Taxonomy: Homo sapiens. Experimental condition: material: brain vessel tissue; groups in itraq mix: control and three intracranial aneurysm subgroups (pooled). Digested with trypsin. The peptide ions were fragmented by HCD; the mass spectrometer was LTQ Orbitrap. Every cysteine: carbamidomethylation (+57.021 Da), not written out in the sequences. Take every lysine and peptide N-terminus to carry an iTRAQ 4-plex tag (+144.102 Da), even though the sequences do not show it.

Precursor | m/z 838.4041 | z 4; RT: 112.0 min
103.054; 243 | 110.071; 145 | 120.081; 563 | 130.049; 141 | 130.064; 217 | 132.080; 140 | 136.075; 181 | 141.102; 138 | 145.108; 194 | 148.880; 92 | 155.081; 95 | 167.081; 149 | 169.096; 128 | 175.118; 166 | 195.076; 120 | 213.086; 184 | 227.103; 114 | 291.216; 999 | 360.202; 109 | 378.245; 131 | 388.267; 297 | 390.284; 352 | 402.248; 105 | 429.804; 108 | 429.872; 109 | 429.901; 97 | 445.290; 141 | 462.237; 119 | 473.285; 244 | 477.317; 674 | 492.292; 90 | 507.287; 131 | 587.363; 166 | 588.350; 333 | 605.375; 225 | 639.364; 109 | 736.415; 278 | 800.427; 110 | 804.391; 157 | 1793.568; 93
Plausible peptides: {"TNISDEESEQATEM(+15.99)LVHNAQNLMQSVK": 0.90}
PTMs: oxidation on M14; Chemical formula: C132[13C]6H228N38[15N]2O52S2; Monoisotopic mass: 3349.6010 Da; Precursor mass error: -4.1 ppm; Intensity explained: 49%; Bond coverage: 8 of 26; Precursor neutral mass: 3349.587 Da
Marked peaks:
291.216 y1
477.317 y3
390.284 y2
588.350 y4-NH3
736.415 y5
473.285 b3
605.375 y4
145.108 cleaved tag
587.363 y4-H2O
804.391 b6
110.071 immonium H
445.290 a3
360.202 b2